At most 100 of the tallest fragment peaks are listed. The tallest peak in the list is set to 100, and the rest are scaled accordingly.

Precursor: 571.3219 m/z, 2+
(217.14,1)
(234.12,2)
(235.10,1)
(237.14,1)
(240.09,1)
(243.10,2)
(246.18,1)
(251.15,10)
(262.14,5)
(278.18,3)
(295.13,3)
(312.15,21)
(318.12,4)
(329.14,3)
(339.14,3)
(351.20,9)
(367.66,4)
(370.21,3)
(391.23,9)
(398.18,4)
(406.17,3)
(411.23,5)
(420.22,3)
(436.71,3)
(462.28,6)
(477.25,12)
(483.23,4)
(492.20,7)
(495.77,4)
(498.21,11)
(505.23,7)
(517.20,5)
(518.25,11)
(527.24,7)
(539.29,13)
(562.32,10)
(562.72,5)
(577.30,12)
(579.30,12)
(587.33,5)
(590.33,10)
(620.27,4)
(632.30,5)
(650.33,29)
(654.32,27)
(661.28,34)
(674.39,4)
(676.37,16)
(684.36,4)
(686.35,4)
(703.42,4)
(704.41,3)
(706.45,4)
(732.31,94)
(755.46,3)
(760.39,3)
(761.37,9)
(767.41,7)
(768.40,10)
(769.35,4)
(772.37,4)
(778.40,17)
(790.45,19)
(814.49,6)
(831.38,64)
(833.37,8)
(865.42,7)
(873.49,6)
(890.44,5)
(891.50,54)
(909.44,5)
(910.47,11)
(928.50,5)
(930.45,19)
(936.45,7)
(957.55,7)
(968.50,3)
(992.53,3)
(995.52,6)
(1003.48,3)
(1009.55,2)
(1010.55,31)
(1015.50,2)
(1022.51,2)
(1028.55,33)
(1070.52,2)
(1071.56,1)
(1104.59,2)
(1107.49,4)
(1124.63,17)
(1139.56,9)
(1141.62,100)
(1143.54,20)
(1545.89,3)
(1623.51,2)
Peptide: IHTSLIGC[Carbamidomethyl]IK
Est. probability: 99%
Modifications: carbamidomethylation on C8; Molecular formula: C50H88N14O14S; Monoisotopic mass: 1140.6325 Da; Error: -2.9 ppm; Share of listed intensity explained: 20%; Bond coverage: 8 of 9; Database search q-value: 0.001; Measured neutral mass: 1140.629 Da; Order taken from the database: C8-I9
Fragment assignments: y3 420.22; y4 477.25; y5 590.33; y6 703.42; y7 790.45; y8 891.50; y9 1028.55; b2 251.15; b9 995.52; y8-H2O 873.49; y9-H2O 1010.55; b7-H2O 704.41; prec-H2O(2+) 562.32

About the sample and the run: The sample was taken from Homo sapiens. Tissue ground in liquid nitrogen, lysed in Triton X-100 buffer with protease inhibitors, acetone precipitated, trypsin digested, reduced and alkylated, desalted on Strata X SPE; Khib peptide enrichment for the modification analysis; timsTOF Pro LC-MS/MS. The protease here was trypsin. These spectra were measured on timsTOF Pro. Peaks come from MaxQuant's processed lists, in which most multiply charged fragments are given as 1+.